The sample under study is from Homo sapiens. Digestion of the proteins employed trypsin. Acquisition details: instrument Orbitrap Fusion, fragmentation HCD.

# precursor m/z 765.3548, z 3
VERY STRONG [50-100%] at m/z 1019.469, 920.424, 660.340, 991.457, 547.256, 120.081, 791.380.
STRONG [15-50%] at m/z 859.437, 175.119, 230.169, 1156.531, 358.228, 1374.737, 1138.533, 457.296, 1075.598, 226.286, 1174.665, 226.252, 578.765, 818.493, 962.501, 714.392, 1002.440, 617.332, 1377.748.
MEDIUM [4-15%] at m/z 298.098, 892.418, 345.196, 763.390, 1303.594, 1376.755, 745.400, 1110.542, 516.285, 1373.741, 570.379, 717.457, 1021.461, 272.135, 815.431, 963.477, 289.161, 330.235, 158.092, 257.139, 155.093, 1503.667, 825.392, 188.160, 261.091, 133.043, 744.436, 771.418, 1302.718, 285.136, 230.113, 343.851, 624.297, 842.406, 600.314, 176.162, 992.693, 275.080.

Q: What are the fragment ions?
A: 120.081 [immonium F], 133.043 [immonium C(cam)], 158.092 [y1-NH3], 175.119 [y1], 230.113 [QT internal], 230.169 [intact tag], 257.139 [FH-CO internal], 261.091 [ME internal], 272.135 [y2-NH3], 275.080 [C(cam)N internal], 285.136 [FH internal], 289.161 [y2], 298.098 [HC(cam) internal], 345.196 [b1], 516.285 [y4], 547.256 [b3], 578.765 [y9++], 600.314 [y5-NH3], 617.332 [y5], 660.340 [b4], 745.400 [y6], 763.390 [a5], 791.380 [b5], 842.406 [y7-NH3], 859.437 [y7], 920.424 [b6], 991.457 [b7], 1002.440 [y8-NH3], 1019.469 [y8], 1138.533 [b8], 1156.531 [y9], 1303.594 [y10], 1503.667 [y12]

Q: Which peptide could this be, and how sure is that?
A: (tmt)-DSDLMEAFHC(cam)NQTQVNR
Confidence: 99%

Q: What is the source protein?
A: Cell cycle checkpoint protein RAD1 (RAD1, O60671), residues 206 to 222.

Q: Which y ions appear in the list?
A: y1, y2, y4, y5, y6, y7, y8, y9, y10 and y12.

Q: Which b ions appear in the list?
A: b1, b3, b4, b5, b6, b7 and b8.